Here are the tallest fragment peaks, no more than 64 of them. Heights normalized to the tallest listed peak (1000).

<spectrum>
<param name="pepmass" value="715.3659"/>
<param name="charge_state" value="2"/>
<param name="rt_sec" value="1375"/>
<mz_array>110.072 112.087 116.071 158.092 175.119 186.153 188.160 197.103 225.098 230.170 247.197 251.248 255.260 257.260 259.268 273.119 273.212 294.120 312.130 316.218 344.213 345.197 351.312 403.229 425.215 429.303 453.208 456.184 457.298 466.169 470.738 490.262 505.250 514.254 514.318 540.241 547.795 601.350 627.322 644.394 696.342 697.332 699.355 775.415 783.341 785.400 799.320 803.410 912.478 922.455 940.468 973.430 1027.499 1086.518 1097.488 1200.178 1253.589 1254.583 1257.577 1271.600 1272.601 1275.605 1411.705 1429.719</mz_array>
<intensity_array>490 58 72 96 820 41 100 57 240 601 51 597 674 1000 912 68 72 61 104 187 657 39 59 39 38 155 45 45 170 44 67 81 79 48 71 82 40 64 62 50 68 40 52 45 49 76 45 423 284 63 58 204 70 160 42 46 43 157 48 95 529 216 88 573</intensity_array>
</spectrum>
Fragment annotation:
y1+ 175.119
y3+ 403.229
y4+ 490.262
y5+ 627.322
y9+ 973.430
y10+ 1086.518
b1+ 344.213
b2+ 457.298
b3+ 514.318
b4+ 601.350
b6+ 803.410
b7+ 940.468
b7++ 470.738
b8+ 1027.499
b8++ 514.254
y1-NH3+ 158.092
y2-NH3+ 273.119
y6-H2O+ 696.342
y6-NH3+ 697.332
b5-NH3+ 699.355
b6-H2O+ 785.400
b7-H2O+ 922.455
b8-H2O++ 505.250
a1+ 316.218
a2+ 429.303
a6+ 775.415
a7+ 912.478
parent+ 1429.719
internal SHS-H2O 294.120
internal SHS 312.130
internal SHSL 425.215
internal HSLD 453.208
H immonium 110.072
R-NH3 immonium 112.087
intact tag 230.170
Putative IDs:
* [+229.1629]-NIGSDSHSLDR [99%]
Mods: a TMT 6/10/11-plex tag on the N-terminus
Chemical formula: C55[13C]4H97N18[15N]O22
Monoisotopic mass: 1428.7160 Da
Mass error: +0.9 ppm
Cleavages seen: 8 of 10
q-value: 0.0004
Order taken from the database: D5-S6, L9-D10

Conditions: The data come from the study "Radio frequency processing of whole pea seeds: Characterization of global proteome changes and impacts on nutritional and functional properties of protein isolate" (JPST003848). Sample from Lathyrus oleraceus subsp. oleraceus. Recorded for this sample: material: seed protein isolate. The proteins underwent trypsin digestion. Mass spectrometer used: Q Exactive.